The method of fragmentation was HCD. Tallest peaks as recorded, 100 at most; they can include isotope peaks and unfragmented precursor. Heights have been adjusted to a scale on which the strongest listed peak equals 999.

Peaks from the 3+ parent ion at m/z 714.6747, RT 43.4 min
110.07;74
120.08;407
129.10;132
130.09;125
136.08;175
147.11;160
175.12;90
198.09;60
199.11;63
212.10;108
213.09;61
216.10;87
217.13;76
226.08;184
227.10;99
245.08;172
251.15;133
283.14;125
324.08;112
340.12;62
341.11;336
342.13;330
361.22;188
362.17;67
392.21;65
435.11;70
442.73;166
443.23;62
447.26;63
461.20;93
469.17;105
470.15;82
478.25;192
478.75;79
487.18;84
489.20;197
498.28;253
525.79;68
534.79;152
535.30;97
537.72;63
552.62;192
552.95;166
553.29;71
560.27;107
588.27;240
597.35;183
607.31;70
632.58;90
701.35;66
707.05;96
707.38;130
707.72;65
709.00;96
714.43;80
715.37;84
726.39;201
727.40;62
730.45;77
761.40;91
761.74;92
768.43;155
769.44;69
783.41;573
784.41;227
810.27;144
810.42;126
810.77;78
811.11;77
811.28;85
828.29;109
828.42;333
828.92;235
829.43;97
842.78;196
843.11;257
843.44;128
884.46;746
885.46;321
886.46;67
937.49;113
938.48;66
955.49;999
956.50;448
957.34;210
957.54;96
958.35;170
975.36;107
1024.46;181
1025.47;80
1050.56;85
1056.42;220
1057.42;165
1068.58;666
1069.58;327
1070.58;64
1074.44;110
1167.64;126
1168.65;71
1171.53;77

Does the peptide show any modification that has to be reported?
No, none to report.

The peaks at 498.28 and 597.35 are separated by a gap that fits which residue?
Between the peaks lies a gap of 99.07, matching valine (V), for which the residue mass is 99.07.

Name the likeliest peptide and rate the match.
QNDEPEDFVIATGEVHSVR
How sure: 99%
Other contenders: none close

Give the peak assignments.
175.12: y1
361.22: y3
498.28: y4
597.35: y5
726.39: y6
783.41: y7
392.21: y7++
884.46: y8
442.73: y8++
955.49: y9
478.25: y9++
1068.58: y10
534.79: y10++
1167.64: y11
828.42: y15++
487.18: b4
828.29: b7
975.36: b8
1074.44: b9
937.49: y9-H2O
1050.56: y10-H2O
525.79: y10-H2O++
226.08: b2-NH3
340.12: b3-H2O
341.11: b3-NH3
469.17: b4-H2O
470.15: b4-NH3
1056.42: b9-H2O
709.00: precursor-NH3+++
199.11: int. EP-CO
227.10: int. EP
245.08: int. DE
342.13: int. DEP
362.17: int. DFV
489.20: int. PEDF
588.27: int. PEDFV
701.35: int. PEDFVI
110.07: immonium H
120.08: immonium F
443.23: y8++ M+1
478.75: y9++ M+1
535.30: y10++ M+1
784.41: y7 M+1
828.92: y15++ M+1
829.43: y15++ M+2
885.46: y8 M+1
886.46: y8 M+2
956.50: y9 M+1
1057.42: b9-H2O M+1
1069.58: y10 M+1
1070.58: y10 M+2
1168.65: y11 M+1

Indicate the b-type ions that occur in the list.
b4, b7, b8 and b9.